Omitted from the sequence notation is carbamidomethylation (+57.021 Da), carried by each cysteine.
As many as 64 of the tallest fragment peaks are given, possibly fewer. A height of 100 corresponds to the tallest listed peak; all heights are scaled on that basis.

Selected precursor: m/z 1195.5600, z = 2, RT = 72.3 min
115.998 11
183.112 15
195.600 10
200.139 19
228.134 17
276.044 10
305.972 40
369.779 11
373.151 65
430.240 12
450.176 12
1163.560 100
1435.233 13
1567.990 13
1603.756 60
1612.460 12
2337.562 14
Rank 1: AWDLWDPETLPAEYCLPSAR
How sure: 60%
Matched peaks:
115.998 11 ?
183.112 15 ?
195.600 10 ?
200.139 19 ?
228.134 17 ?
276.044 10 ?
305.972 40 ?
369.779 11 ?
373.151 65 b3
430.240 12 y4
450.176 12 ?
1163.560 100 y10
1435.233 13 ?
1567.990 13 ?
1603.756 60 y14
1612.460 12 ?
2337.562 14 ?

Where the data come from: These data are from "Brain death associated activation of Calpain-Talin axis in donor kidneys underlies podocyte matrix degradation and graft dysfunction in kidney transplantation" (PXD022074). Material from Homo sapiens was analysed. The proteins underwent trypsin digestion. Instrument: Q Exactive HF.